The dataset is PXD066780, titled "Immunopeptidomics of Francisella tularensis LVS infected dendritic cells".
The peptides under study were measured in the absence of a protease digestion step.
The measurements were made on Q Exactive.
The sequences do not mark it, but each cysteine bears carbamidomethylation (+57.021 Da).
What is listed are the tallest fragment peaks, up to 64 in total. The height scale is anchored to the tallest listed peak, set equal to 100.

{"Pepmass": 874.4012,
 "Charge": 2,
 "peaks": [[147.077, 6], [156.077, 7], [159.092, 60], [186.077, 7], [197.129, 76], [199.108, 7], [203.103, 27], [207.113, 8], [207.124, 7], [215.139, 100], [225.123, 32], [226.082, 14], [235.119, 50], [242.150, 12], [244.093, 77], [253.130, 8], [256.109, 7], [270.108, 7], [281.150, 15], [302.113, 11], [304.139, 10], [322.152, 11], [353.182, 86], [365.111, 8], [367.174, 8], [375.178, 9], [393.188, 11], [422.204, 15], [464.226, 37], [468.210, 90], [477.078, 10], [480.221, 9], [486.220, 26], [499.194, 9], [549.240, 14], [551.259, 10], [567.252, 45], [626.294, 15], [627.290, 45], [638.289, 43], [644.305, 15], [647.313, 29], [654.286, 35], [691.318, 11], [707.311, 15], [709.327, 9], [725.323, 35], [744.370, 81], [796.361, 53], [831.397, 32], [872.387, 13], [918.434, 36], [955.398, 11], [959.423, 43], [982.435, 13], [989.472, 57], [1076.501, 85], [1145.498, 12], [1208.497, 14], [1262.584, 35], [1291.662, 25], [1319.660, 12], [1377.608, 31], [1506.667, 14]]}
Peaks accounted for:
ion	m/z
y2 +YV	281.15
y6	647.31
y7 +P	744.37
y8 +S	831.40
y9 +S	918.43
y10 +A	989.47
y11 +S	1076.50
y12 +W	1262.58
y13 +D	1377.61
b4	486.22
b2-H2O	225.12
b3-H2O	353.18
b4-H2O	468.21
b5-H2O	654.29
b14-H2O^2	725.32
a2	215.14
int. PH-CO	207.12
int. PH	235.12
int. IQ	242.15
int. QD	244.09
int. DW	302.11
int. SPH-H2O	304.14
int. SPH	322.15
int. HSAA	367.17
int. PHSA	393.19
int. PHSAA	464.23
int. PHSAAY	627.29
immonium W	159.09
Top candidate: EIQDWSASSPHSAAYV
Certainty: 99%
Calculated monoisotopic mass: 1746.7849 Da
Precursor error: +1.7 ppm
Matched intensity: 65%
Backbone bonds with an ion: 9 of 15
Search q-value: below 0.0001
Protein match: E3 ubiquitin-protein ligase MIB1 (Mib1, Q80SY4)
Position in protein: 180-195
Species: Mus musculus
Neutral mass: 1746.788 Da